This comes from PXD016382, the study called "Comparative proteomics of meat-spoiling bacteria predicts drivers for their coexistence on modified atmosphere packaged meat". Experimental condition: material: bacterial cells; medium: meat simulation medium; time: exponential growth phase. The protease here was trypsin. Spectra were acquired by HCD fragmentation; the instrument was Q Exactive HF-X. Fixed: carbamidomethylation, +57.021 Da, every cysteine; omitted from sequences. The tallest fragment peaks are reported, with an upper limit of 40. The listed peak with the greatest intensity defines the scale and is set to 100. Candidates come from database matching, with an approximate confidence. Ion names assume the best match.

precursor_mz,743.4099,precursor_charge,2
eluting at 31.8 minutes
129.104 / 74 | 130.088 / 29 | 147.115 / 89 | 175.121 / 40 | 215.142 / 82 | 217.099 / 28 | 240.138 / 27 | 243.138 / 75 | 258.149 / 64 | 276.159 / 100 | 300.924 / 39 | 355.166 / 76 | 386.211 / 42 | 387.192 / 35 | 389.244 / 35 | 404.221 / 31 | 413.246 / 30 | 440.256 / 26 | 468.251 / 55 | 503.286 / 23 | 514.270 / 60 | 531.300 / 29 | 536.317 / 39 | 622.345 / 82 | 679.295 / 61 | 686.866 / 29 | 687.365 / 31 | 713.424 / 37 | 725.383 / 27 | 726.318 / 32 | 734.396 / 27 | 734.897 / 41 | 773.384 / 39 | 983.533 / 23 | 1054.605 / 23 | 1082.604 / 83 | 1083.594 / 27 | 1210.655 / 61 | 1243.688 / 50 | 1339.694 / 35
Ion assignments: 129.10 -> y1-H2O; 130.09 -> y1-NH3; 147.12 -> y1; 215.14 -> a2; 243.14 -> b2; 258.15 -> y2-H2O; 276.16 -> y2; 386.21 -> y3-H2O; 387.19 -> b7 2+; 404.22 -> y3; 503.29 -> y4; 536.32 -> y9 2+; 622.35 -> y11 2+; 686.87 -> y12 2+; 687.37 -> y12 2+ 13C; 713.42 -> y6; 734.40 -> precursor-H2O 2+; 734.90 -> precursor-NH3 2+; 773.38 -> b7; 983.53 -> b9; 1054.61 -> y9-NH3; 1082.60 -> b10; 1210.66 -> b11; 1243.69 -> y11; 1339.69 -> b12
Best candidate: LEGDTTRPLVQEK
Confidence: very high
Theoretical neutral mass: 1484.7835 Da
Share of listed intensity explained: 68%
Backbone bonds with an ion: 8 of 12
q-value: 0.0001
From protein: Shikimate kinase (aroK, A0AAW9JY74)
Observed mass: 1484.805 Da
Order not fixed by the main ion series: G3-D4, T5-R7, P8-L9